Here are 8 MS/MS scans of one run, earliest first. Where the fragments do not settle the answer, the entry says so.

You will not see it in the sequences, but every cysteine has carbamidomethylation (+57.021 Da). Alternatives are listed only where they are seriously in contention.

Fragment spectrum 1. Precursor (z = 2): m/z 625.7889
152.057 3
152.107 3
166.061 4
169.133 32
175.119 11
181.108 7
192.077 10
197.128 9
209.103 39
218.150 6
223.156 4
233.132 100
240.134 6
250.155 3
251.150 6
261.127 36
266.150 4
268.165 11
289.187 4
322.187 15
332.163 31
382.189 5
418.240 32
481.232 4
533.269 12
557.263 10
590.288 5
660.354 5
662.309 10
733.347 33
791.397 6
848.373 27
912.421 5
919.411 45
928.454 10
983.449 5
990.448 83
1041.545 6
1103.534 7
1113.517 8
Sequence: M(+15.99)IAADAEDAATR
Assignment confidence: 99%
Taxon: Ruegeria pomeroyi
Annotation: y1 (175.119); y4 (418.240); y5 (533.269); y6 (662.309); y7 (733.347); y8 (848.373); y9 (919.411); y10 (990.448); y11 (1103.534); b2 (261.127); b3 (332.163); b2-CH4SO (197.128); b3-CH4SO (268.165); a2 (233.132)
Looks chimeric with: AHLHMLEEAAK, charge 2, m/z 625.32; its peaks: b2 (209.103); y2 (218.150); y3 (289.187); b3 (322.187); b5 (590.288); y6 (660.354); y7 (791.397); y8 (928.454); y9 (1041.545)

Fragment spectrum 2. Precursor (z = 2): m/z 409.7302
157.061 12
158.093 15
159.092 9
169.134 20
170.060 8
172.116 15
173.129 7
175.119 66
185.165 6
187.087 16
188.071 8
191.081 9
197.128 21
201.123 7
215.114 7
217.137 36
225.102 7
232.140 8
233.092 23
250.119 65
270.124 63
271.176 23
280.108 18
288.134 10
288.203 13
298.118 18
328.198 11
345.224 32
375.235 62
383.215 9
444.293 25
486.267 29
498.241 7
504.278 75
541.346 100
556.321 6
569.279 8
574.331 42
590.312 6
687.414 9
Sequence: MLSAAGIR
Assignment confidence: 99%
Taxon: Ruegeria pomeroyi
Annotation: y1 (175.119); y2 (288.203); y3 (345.224); y6 (574.331); y7 (687.414); y1-NH3 (158.093); y2-NH3 (271.176); y3-NH3 (328.198); y6-H2O (556.321); a2 (217.137)

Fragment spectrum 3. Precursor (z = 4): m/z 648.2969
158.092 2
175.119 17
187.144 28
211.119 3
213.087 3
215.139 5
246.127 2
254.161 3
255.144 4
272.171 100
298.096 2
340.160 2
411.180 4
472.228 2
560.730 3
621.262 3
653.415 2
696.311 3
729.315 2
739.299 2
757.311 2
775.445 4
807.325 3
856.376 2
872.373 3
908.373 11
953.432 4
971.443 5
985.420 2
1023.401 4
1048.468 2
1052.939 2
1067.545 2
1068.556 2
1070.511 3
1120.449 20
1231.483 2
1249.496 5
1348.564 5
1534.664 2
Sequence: TICIHCSVVEPDTGEAYDRDPR
Assignment confidence: 90%
Taxon: Ruegeria pomeroyi
Annotation: y1 (175.119); y2 (272.171); y12²⁺ (696.311); b2 (215.139); b7 (872.373); b8 (971.443); b9 (1070.511); y1-NH3 (158.092); y2-H2O (254.161); y2-NH3 (255.144); b8-H2O (953.432); a2 (187.144); int PD (213.087); int HC (298.096); int CIH (411.180)

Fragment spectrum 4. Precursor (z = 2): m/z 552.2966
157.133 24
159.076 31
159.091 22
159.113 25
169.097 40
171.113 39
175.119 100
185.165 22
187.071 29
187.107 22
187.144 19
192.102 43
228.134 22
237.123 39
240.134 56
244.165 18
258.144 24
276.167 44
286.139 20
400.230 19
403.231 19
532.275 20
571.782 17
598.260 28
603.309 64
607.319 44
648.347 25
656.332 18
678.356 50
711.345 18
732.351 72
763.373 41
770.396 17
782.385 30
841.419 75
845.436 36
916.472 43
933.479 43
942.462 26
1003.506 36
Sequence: AVGIDFTPQR
Assignment confidence: 95%
Taxon: Ruegeria pomeroyi
Annotation: y1 (175.119); y3 (400.230); y5 (648.347); y6 (763.373); y8 (933.479); b2 (171.113); b3 (228.134); b6 (603.309); int GID (286.139)
Looks chimeric with: VSALEAELDR, charge 2, m/z 551.79; its peaks: b2 (187.107); b3 (258.144); y3 (403.231); y4 (532.275); y6 (732.351); y7 (845.436); y8 (916.472); y9 (1003.506)

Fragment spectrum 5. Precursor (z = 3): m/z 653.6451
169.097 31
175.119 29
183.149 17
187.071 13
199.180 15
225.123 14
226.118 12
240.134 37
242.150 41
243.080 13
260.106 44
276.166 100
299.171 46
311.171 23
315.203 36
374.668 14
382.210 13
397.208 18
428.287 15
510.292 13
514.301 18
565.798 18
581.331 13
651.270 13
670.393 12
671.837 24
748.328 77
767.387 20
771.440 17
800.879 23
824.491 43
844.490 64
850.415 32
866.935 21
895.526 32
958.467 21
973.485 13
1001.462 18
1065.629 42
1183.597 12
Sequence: MQVWDRNAPLPMEDTR
Assignment confidence: 90%
Taxon: Ruegeria pomeroyi
Annotation: y1 (175.119); y2 (276.166); y5 (651.270); y6 (748.328); y6²⁺ (374.668); y8 (958.467); y13²⁺ (800.879); y14²⁺ (850.415); b2 (260.106); b8 (1001.462); b2-NH3 (243.080)
Looks chimeric with: IQGIAPLGEIPAK, charge 2, m/z 653.89; its peaks: b2 (242.150); b3 (299.171); y3 (315.203); y4 (428.287); y8 (824.491); y9 (895.526); y11 (1065.629)

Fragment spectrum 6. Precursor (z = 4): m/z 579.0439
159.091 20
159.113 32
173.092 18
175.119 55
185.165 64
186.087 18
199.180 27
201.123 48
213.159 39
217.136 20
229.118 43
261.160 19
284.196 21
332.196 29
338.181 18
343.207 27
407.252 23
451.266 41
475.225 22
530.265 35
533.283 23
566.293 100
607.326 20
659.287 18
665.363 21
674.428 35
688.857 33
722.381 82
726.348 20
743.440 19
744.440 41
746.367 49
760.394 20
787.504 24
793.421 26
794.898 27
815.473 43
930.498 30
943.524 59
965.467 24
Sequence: ANLADANGALTTAHAEYINAVGR
Assignment confidence: 60%
Other candidates: anything else (40%)
Annotation: y1 (175.119); b2 (186.087)
Looks chimeric with: ATEDLELGDAGVDIYR, charge 3, m/z 579.61; its peaks: b2 (173.092); y2 (338.181); y3 (451.266); y4 (566.293); b6 (659.287); y5 (665.363); y6 (722.381); y7 (793.421); y9 (965.467)

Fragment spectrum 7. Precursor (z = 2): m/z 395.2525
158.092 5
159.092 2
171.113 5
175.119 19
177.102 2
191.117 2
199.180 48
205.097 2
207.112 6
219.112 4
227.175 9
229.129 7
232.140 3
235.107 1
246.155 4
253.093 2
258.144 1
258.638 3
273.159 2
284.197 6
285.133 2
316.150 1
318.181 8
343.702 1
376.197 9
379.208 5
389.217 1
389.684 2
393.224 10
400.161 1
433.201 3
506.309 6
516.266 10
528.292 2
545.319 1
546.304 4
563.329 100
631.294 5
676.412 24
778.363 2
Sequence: LLGLFAR
Assignment confidence: 99%
Taxon: Ruegeria pomeroyi
Annotation: y1 (175.119); y2 (246.155); y3 (393.224); y4 (506.309); y5 (563.329); y6 (676.412); b2 (227.175); b3 (284.197); y1-NH3 (158.092); y2-NH3 (229.129); y3-NH3 (376.197); y5-NH3 (546.304); a2 (199.180); int LG (171.113); int FA-CO (191.117); int FA (219.112); int GLFA (389.217)
Looks chimeric with: FGLSFDHFGR, charge 3, m/z 394.86; its peaks: b2 (205.097); y2 (232.140); b3 (318.181); y3 (379.208); y4 (516.266); y5 (631.294); y6 (778.363)

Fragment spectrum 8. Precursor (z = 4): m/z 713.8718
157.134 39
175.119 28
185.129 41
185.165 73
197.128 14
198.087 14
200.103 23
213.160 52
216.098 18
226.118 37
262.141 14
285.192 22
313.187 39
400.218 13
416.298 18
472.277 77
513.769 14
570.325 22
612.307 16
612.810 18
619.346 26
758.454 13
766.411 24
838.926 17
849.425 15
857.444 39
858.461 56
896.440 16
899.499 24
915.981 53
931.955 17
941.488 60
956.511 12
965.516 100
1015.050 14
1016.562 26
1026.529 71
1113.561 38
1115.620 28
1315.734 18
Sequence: ALEDVFAPQPAPAGYADHFGPGLSLRR
Assignment confidence: 60%
Other candidates: anything else (40%)
Annotation: y1 (175.119); y10²⁺ (570.325); y16²⁺ (857.444); y18²⁺ (941.488); b2 (185.129); a2 (157.134)

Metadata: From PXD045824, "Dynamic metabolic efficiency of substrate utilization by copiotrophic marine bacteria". Species listed for the study: Alteromonas macleodii and Ruegeria pomeroyi DSS-3. Conditions of this sample: strain: DSS-3; material: cells; medium: glucose + acetate. Enzyme used for proteolysis: trypsin. Acquisition instrument: Orbitrap Fusion.